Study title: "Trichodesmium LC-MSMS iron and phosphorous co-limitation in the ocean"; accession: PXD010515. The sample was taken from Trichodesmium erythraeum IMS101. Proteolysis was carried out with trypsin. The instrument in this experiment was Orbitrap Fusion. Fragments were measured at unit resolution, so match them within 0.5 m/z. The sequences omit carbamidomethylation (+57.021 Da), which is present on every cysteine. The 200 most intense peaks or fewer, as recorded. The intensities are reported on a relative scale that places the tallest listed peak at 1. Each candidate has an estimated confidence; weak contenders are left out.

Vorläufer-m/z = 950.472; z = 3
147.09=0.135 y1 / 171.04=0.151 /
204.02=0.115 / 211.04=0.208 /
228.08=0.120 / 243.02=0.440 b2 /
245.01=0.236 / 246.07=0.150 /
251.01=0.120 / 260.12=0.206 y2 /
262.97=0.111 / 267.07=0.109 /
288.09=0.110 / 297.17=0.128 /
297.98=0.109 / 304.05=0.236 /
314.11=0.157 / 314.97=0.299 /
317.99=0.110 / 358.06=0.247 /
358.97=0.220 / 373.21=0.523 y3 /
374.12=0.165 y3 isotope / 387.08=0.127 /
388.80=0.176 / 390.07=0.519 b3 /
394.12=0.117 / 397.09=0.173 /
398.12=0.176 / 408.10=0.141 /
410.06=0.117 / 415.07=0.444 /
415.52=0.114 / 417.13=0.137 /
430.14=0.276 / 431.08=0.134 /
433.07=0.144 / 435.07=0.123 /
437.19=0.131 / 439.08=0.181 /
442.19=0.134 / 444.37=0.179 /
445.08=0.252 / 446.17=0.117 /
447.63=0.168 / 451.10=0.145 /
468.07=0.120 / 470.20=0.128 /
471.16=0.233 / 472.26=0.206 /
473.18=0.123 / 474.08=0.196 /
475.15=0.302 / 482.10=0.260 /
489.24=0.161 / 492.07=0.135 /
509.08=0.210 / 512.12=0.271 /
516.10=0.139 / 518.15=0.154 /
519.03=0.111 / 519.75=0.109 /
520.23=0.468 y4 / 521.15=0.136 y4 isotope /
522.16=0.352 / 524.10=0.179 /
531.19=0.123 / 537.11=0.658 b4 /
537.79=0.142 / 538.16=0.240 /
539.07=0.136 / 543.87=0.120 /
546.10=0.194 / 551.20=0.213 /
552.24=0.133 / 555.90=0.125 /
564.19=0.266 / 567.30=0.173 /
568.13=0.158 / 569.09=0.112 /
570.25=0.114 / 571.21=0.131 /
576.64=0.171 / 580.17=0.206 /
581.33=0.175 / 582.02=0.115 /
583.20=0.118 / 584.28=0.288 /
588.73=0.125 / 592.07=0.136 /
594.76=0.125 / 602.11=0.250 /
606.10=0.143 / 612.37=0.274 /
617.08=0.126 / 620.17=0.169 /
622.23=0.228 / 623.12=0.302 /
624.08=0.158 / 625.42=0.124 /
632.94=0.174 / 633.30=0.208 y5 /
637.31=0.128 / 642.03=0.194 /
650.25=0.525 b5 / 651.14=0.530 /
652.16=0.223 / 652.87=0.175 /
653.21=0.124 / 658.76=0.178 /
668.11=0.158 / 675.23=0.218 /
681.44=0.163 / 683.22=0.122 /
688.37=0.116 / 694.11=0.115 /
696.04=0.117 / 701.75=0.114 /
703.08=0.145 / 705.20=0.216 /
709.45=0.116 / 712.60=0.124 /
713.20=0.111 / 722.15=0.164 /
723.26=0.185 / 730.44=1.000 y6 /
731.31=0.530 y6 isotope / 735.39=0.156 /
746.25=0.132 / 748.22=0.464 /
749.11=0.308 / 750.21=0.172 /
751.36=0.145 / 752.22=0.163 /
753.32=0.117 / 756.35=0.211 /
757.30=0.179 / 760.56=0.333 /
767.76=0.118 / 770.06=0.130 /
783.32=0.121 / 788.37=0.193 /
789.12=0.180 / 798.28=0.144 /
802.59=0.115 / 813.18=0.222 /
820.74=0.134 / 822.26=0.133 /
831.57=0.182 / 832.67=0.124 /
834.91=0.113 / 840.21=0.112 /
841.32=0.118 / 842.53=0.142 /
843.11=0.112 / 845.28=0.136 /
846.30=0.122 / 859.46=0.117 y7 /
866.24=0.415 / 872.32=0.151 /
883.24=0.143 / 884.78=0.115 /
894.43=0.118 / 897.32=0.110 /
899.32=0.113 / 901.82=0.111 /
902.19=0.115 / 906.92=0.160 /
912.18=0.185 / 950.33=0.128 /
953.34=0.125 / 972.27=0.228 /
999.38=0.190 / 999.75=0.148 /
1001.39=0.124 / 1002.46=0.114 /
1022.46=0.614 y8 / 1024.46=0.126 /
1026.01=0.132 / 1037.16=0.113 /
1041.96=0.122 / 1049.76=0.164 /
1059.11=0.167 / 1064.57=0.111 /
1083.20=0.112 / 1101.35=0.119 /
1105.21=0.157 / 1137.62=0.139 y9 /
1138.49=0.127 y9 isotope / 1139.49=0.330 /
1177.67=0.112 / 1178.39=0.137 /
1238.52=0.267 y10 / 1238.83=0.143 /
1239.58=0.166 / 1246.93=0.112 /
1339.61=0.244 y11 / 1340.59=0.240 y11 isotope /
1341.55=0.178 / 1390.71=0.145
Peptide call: NQM(+15.99)FLPM(+15.99)STISDLTTDYEPLFLLK
Est. probability: 99%
Formula: C129H201N27O41S2
Intensity explained: 19%
Species: Trichodesmium erythraeum
Neutral mass: 2848.394 Da
Residues the ladder does not order: N1-Q2, P6-L13